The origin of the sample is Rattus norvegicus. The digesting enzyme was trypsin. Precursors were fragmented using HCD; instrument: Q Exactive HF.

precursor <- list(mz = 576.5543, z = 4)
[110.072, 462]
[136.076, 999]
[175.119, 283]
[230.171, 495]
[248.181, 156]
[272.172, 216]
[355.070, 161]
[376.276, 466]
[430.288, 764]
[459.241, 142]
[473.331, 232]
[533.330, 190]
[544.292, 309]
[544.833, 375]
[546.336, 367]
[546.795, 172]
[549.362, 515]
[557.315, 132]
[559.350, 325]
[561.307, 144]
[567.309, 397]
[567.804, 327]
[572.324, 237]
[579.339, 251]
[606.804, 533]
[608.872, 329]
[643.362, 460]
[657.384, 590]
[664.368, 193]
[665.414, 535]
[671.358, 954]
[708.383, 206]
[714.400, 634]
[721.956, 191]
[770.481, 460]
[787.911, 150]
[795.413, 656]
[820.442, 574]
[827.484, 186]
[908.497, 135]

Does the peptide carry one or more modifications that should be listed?
Yes, record a TMT 6/10/11-plex tag on the N-terminus, carbamidomethylation on C15 and a TMT 6/10/11-plex tag on K17.

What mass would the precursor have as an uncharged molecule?
The calculation (m/z − 1.00728) × 4 returns 2302.188 Da.

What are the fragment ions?
y1 at 376.276, y3 at 664.368, y8 2+ at 606.804, b3 at 459.241, b4 at 572.324, b5 at 643.362, b6 at 714.400, b7 at 827.484, immonium H at 110.072, immonium Y at 136.076, cleaved tag at 230.171

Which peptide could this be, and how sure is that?
1. [TMT6plex]-GGDLAAIYTPDAQHC[Carbamidomethyl]QK[TMT6plex] 99%
Apparently also in the isolation window: [TMT6plex]-QADLYISEGLHPR [z=3] - y1 at 175.119, y2 at 272.172, b3 at 544.292, y5 at 579.339, y6 at 708.383, y7 at 795.413, b5 at 820.442, y8 at 908.497